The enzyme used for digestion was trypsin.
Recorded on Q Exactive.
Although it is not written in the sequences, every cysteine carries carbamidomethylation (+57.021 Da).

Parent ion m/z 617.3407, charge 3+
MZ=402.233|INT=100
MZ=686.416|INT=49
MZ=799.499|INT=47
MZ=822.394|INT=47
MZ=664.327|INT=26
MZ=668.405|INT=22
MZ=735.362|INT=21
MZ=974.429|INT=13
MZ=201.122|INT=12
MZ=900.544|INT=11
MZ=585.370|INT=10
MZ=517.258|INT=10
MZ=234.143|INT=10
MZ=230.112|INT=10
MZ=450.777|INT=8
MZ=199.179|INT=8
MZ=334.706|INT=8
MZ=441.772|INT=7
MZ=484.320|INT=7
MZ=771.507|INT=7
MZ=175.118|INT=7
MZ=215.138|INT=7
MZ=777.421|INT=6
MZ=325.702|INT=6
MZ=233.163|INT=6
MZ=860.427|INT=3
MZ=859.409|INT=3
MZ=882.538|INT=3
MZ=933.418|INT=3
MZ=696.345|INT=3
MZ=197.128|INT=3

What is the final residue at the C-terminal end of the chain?
It is lysine (K).

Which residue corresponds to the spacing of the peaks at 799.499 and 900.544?
Observed 101.045, residue mass 101.048, matched to threonine (T).

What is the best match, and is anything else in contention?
{"RTLLTTLTQSAFDPASK": 0.99}

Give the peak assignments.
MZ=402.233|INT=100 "y4"
MZ=686.416|INT=49 "b6"
MZ=799.499|INT=47 "b7"
MZ=822.394|INT=47 "y8"
MZ=664.327|INT=26 "y6"
MZ=668.405|INT=22 "b6-H2O"
MZ=735.362|INT=21 "y7"
MZ=974.429|INT=13 "unknown"
MZ=201.122|INT=12 "unknown"
MZ=900.544|INT=11 "b8"
MZ=585.370|INT=10 "b5"
MZ=517.258|INT=10 "y5"
MZ=234.143|INT=10 "y2"
MZ=230.112|INT=10 "internal TQ"
MZ=450.777|INT=8 "b8 2+"
MZ=199.179|INT=8 "unknown"
MZ=334.706|INT=8 "b6-H2O 2+"
MZ=441.772|INT=7 "b8-H2O 2+"
MZ=484.320|INT=7 "b4"
MZ=771.507|INT=7 "a7"
MZ=175.118|INT=7 "unknown"
MZ=215.138|INT=7 "internal TL"
MZ=777.421|INT=6 "unknown"
MZ=325.702|INT=6 "unknown"
MZ=233.163|INT=6 "unknown"
MZ=860.427|INT=3 "unknown"
MZ=859.409|INT=3 "unknown"
MZ=882.538|INT=3 "b8-H2O"
MZ=933.418|INT=3 "y9-NH3"
MZ=696.345|INT=3 "unknown"
MZ=197.128|INT=3 "internal TL-H2O"

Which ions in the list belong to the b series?
b4, b5, b6, b7 and b8.

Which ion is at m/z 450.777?
At m/z 450.777 the ion is b8 2+, which denotes the first 8 residues (RTLLTTLT), charge 2+.